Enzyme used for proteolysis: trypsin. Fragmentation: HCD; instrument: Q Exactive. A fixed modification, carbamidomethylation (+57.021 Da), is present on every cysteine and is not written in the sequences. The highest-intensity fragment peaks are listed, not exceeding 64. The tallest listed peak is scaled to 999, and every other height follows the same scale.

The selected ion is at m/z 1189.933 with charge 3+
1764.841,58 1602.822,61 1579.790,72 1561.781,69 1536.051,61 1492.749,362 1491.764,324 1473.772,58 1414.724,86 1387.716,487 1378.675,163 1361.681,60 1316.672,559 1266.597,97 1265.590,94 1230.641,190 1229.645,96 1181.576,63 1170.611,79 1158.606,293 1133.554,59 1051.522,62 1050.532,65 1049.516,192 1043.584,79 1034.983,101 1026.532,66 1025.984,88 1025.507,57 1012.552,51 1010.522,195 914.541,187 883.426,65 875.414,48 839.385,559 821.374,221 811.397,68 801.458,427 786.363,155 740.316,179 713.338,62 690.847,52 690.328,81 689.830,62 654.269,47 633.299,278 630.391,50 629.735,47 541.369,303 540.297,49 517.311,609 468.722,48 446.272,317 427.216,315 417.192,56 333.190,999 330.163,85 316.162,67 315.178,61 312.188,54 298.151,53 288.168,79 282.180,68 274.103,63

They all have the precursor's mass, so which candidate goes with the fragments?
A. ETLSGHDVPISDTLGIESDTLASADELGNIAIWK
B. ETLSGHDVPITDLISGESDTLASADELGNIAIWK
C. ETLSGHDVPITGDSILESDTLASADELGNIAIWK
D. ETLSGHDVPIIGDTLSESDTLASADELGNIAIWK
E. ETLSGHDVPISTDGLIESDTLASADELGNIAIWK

Best fit: B
For the b and y ions, the match counts are 18 for A, 21 for B, 18 for C, 18 for D and 18 for E.

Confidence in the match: almost certain, 99%
Peak labels: 274.10 -> internal SGE, 312.19 -> internal PIT, 315.18 -> y2-H2O, 316.16 -> y2-NH3, 330.16 -> internal ITD, 333.19 -> y2, 417.19 -> internal SDTL, 427.22 -> internal PITD, 446.27 -> y3, 468.72 -> b9²⁺, 517.31 -> y4, 540.30 -> internal PITDL, 630.39 -> y5, 633.30 -> b12²⁺, 740.32 -> b7, 801.46 -> y7, 821.37 -> b8-H2O, 839.39 -> b8, 914.54 -> y8, 1043.58 -> y9, 1049.52 -> b10, 1158.61 -> y10, 1229.65 -> y11, 1265.59 -> b12, 1266.60 -> b12 M+1, 1316.67 -> y12, 1378.68 -> b13, 1387.72 -> y13, 1414.72 -> y27²⁺, 1491.76 -> b14, 1764.84 -> b17